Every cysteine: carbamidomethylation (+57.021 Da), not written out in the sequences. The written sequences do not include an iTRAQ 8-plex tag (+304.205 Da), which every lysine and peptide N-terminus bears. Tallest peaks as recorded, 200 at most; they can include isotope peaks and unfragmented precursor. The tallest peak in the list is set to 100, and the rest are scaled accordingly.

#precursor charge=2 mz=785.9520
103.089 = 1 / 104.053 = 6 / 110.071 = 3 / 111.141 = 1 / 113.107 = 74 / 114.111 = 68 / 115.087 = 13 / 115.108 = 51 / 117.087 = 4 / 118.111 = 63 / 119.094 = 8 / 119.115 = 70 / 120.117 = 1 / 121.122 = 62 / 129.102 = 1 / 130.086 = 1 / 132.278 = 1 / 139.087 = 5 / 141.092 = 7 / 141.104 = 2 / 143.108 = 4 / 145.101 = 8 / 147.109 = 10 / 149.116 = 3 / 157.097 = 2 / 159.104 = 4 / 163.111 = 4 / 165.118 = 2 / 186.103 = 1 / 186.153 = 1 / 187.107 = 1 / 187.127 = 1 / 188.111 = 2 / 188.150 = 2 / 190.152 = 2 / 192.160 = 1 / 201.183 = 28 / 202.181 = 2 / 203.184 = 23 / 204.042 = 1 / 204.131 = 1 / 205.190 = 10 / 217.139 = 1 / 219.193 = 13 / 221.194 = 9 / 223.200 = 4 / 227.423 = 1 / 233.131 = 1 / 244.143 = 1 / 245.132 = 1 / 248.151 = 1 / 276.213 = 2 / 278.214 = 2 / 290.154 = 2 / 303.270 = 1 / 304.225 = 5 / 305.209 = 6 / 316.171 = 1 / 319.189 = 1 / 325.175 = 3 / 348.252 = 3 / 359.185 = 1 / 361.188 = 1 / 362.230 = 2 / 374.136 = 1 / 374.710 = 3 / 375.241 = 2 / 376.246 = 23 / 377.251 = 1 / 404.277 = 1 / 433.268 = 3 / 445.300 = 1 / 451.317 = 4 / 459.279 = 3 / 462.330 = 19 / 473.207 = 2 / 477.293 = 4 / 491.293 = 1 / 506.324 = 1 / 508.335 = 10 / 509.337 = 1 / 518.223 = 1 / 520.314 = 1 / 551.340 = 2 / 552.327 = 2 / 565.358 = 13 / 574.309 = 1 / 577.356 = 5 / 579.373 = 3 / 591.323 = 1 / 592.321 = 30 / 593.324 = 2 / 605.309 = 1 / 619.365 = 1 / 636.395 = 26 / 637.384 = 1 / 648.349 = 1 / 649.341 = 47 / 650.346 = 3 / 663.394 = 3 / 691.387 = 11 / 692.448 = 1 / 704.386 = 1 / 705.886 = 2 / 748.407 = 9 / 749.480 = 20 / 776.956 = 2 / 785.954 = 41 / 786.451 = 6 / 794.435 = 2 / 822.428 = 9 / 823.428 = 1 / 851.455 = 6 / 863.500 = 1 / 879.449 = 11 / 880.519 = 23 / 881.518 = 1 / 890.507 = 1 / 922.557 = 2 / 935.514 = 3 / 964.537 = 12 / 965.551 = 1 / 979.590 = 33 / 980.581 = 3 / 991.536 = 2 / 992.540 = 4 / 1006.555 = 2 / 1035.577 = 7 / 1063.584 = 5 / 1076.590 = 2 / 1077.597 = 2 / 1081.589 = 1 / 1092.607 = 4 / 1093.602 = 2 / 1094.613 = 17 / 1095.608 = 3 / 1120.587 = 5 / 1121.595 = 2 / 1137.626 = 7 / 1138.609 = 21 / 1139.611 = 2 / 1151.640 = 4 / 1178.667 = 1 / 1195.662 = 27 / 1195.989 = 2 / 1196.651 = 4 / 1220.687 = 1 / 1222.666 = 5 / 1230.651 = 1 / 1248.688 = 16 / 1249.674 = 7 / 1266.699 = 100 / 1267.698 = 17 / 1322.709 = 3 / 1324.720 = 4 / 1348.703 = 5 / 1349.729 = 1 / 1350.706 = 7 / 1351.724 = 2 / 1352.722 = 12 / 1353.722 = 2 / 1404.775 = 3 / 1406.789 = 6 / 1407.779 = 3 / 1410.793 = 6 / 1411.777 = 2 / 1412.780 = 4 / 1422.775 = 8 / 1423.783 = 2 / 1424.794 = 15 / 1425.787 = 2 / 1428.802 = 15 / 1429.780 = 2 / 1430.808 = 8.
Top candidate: no confident match

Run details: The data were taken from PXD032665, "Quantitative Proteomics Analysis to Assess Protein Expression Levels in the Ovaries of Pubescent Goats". The origin of the sample is Capra hircus. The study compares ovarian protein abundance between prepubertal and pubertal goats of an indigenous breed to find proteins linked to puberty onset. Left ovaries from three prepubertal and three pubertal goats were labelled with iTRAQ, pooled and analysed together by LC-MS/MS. Recorded for this sample: strain: Anhui white goat; material: ovary; itraq mix: prepubertal and pubertal ovaries. The enzyme used for digestion was trypsin. Run on Q Exactive HF.